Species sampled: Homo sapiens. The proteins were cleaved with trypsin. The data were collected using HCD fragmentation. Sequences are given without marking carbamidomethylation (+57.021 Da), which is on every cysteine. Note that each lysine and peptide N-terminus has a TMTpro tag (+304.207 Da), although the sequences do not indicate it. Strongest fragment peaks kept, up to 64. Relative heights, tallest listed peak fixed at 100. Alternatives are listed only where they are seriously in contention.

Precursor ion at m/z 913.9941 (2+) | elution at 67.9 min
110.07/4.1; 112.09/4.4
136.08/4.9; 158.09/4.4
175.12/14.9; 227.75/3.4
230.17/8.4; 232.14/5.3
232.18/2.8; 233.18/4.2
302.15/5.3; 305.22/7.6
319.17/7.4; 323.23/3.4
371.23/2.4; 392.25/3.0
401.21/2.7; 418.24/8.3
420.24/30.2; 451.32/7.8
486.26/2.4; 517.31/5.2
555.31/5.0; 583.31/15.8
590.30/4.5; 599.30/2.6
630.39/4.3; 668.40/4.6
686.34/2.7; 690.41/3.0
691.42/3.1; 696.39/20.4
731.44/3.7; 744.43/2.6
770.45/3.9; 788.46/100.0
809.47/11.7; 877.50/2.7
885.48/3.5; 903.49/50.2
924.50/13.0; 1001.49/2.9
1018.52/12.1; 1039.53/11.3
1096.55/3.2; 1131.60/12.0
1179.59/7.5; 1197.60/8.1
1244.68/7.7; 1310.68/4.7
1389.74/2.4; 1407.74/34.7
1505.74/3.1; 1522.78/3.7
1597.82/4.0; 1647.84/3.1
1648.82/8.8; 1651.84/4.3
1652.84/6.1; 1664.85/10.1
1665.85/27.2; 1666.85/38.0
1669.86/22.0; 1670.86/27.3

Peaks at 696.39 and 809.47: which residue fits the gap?
Gap 113.08: leucine or isoleucine (L/I), residue mass 113.08.

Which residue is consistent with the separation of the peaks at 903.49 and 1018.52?
Here the gap is 115.03, a match for aspartate (D) with its residue mass of 115.03.

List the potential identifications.
DYLLDDGTLVVSGR
Reliability: almost certain

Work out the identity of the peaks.
175.12 [y1] | 232.14 [y2] | 319.17 [y3] | 418.24 [y4] | 517.31 [y5] | 630.39 [y6] | 731.44 [y7] | 788.46 [y8] | 903.49 [y9] | 1018.52 [y10] | 1131.60 [y11] | 1244.68 [y12] | 1407.74 [y13] | 420.24 [b1] | 583.31 [b2] | 696.39 [b3] | 809.47 [b4] | 924.50 [b5] | 1039.53 [b6] | 1096.55 [b7] | 1197.60 [b8] | 1310.68 [b9] | 158.09 [y1-NH3] | 302.15 [y3-NH3] | 401.21 [y4-NH3] | 770.45 [y8-H2O] | 885.48 [y9-H2O] | 1001.49 [y10-NH3] | 1389.74 [y13-H2O] | 1179.59 [b8-H2O] | 392.25 [a1] | 555.31 [a2] | 668.40 [a3] | 371.23 [int GTLV] | 112.09 [immonium R-NH3] | 136.08 [immonium Y] | 305.22 [whole tag]

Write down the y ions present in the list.
y1, y2, y3, y4, y5, y6, y7, y8, y9, y10, y11, y12 and y13.